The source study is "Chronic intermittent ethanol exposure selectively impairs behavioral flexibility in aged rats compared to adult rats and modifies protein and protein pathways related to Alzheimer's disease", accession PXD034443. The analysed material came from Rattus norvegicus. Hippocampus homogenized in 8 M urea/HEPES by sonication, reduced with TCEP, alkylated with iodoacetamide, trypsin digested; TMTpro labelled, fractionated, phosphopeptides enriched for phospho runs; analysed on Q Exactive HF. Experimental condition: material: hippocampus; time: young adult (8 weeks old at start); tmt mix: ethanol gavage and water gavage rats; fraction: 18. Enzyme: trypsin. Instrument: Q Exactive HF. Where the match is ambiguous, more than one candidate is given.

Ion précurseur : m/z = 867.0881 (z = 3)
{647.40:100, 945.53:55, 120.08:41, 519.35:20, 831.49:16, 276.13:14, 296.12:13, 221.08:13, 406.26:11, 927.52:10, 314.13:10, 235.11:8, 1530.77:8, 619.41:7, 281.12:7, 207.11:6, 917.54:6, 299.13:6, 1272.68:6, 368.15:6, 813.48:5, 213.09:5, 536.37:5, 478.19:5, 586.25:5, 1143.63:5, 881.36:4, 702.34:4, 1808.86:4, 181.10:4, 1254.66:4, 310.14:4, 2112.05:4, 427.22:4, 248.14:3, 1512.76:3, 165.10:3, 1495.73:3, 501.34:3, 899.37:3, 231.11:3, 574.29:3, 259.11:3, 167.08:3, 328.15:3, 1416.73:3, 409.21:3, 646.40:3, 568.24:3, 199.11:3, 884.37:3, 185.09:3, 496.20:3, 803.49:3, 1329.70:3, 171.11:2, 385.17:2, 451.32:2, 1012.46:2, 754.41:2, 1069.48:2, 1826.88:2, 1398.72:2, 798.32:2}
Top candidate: [+304.2071]-TLQPSNPTEGSNPDTLFQFSD
Certainty: very high, 99%
Mods: a TMTpro tag on the N-terminus
Calculated mass: 2598.2410 Da
Share of listed intensity explained: 89%
Bond coverage: 13 of 20
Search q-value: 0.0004
Source protein: Ribosomal protein S6 kinase (Rps6ka5, D3ZY17)
Location: 807-827
Observed mass: 2598.242 Da
What each peak is: y2 = 221.08 | y3 = 368.15 | y4 = 496.20 | y9 = 1069.48 | b1 = 406.26 | b2 = 519.35 | b3 = 647.40 | b5 = 831.49 | b6 = 945.53 | b8 = 1143.63 | b9 = 1272.68 | b10 = 1329.70 | b11 = 1416.73 | b12 = 1530.77 | y4-H2O = 478.19 | b2-H2O = 501.34 | b5-H2O = 813.48 | b6-H2O = 927.52 | b9-H2O = 1254.66 | b11-H2O = 1398.72 | b12-H2O = 1512.76 | b15-NH3 = 1826.88 | a3 = 619.41 | a5 = 803.49 | a6 = 917.54 | PS-H2O internal = 167.08 | PT-CO internal = 171.11 | PT-H2O internal = 181.10 | PS internal = 185.09 | PT internal = 199.11 | FS-CO internal = 207.11 | PD internal = 213.09 | FS internal = 235.11 | FQ-CO internal = 248.14 | FQ internal = 276.13 | PSN-H2O internal = 281.12 | PDT-H2O internal = 296.12 | PSN internal = 299.13 | PTE-H2O internal = 310.14 | PDT internal = 314.13 | PTE internal = 328.15 | PTEG internal = 385.17 | PDTL internal = 427.22 | PDTLF internal = 574.29 | PTEGSN internal = 586.25 | PDTLFQ internal = 702.34 | immonium F = 120.08